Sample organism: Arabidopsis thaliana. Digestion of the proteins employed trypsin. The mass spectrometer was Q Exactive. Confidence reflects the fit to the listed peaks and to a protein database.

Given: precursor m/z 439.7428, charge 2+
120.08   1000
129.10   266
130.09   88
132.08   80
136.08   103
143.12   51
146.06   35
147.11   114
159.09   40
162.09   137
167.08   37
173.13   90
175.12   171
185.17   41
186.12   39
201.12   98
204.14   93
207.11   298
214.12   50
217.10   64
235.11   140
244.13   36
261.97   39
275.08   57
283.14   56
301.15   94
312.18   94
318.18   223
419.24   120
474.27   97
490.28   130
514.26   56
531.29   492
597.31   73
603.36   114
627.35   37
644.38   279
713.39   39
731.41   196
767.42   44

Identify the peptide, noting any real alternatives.
FSLGGVNGK, 99%

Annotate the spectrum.
- 120.08: imm. F
- 531.29: y6
- 207.11: a2
- 644.38: y7
- 129.10: y1-H2O
- 318.18: y3
- 731.41: y8
- 235.11: b2
- 147.11: y1
- 201.12: internal SL
- 474.27: y5
- 301.15: y3-NH3
- 204.14: y2
- 173.13: internal SL-CO
- 130.09: y1-NH3
- 217.10: b2-H2O
- 514.26: y6-NH3
- 214.12: internal VN
- 186.12: y2-H2O
- 627.35: y7-NH3